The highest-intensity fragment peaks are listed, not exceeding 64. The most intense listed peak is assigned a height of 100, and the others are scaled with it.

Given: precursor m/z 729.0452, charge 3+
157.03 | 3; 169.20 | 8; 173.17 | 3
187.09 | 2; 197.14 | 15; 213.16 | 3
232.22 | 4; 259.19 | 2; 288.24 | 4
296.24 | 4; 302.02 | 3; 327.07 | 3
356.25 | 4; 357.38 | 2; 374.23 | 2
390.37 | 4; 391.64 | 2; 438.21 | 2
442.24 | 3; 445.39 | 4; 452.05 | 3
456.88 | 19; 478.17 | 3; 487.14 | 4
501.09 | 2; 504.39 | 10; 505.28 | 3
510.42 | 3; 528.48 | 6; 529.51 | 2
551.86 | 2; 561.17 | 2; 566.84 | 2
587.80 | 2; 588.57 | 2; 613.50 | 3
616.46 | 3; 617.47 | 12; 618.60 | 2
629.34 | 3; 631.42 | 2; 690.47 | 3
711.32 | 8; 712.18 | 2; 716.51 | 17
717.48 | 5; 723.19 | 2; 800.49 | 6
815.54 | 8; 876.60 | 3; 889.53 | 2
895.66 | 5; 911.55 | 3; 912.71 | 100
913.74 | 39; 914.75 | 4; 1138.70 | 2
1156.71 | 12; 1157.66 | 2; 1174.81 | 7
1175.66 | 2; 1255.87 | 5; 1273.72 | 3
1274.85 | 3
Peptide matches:
1) LGGQTASGQTADSVPVVLNASGR (confidence 0.99)
Molecular formula: C90H153N29O34; Theoretical neutral mass: 2184.1135 Da; Error: +0.1 ppm; Intensity explained: 64%; Bonds covered: 10 of 22; Species: Deinococcus radiodurans; Neutral mass: 2184.114 Da; Residues whose order the peaks leave open: L1-Q4, T5-A6, S7-Q9, T10-V14, A20-S21, G22-R23
Labelled peaks: 232.22: y2, 356.25: b4, 390.37: y4, 456.88: y9²⁺, 504.39: y5, 505.28: y5 iso1, 510.42: b6-H2O, 528.48: b6, 529.51: b6 iso1, 617.47: y6, 618.60: y6 iso1, 716.51: y7, 717.48: y7 iso1, 800.49: b9, 815.54: y8, 912.71: y9, 913.74: y9 iso1, 1156.71: b13-H2O, 1273.72: b14, 1274.85: b14 iso1

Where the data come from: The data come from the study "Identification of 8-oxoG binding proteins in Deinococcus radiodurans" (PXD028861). Biological source: Deinococcus radiodurans R1 = ATCC 13939 = DSM 20539. Sample conditions: strain: R1 (ATCC 13939); material: whole-cell lysate; genotype: wild type; treatment: 8-oxoG-modified RNA bait; medium: TGY; time: harvested at OD600 0.8; extract: RNA affinity pull-down eluate. Protein cleavage by trypsin. Fragmentation used: HCD. The fragment scans are low resolution (about ±0.5 m/z).